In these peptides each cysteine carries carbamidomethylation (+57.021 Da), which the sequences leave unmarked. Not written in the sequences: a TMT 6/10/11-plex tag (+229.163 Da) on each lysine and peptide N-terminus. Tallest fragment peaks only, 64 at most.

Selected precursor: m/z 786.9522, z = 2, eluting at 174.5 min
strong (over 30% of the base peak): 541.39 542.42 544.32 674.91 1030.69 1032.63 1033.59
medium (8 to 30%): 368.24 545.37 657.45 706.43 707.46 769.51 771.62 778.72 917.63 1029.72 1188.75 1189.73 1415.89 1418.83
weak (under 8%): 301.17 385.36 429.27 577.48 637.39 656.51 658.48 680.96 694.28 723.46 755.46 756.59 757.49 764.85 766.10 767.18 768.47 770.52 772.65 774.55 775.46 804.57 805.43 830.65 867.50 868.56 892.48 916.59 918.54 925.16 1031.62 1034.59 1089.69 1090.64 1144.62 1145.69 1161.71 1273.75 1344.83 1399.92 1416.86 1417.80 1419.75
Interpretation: AQDLFLDGVPLR, 99%
Mods: only the fixed ones | Precursor error: +1.5 ppm | Intensity explained: 41% | Species: Homo sapiens | Neutral mass: 1571.890 Da
Peak annotations: y3 = 385.36, y5 = 541.39, y6 = 656.51, y7 = 769.51, y8 = 916.59, y9 = 1029.72, y10 = 1144.62, b1 = 301.17, b2 = 429.27, b3 = 544.32, b4 = 657.45, b5 = 804.57, b6 = 917.63, b7 = 1032.63, b8 = 1089.69, b9 = 1188.75, y3-NH3 = 368.24, b3 M+1 = 545.37, b4 M+1 = 658.48, y7 M+1 = 770.52, b6 M+1 = 918.54

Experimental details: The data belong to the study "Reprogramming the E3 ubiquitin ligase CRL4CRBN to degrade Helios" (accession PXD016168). The sample originates from Homo sapiens. The sample: run type: fraction series; strain: Jurkat; material: cells; health: T-cell acute lymphoblastic leukemia cell line; time: 4 hours; tmt channels: vehicle (DMSO) x3, ALV1 1 µM, ALV2 1 µM; fraction: 13. Protein cleavage by trypsin. MS/MS on Orbitrap Fusion Lumos, fragmentation by CID. Expect fragment mass errors of up to 0.5 m/z.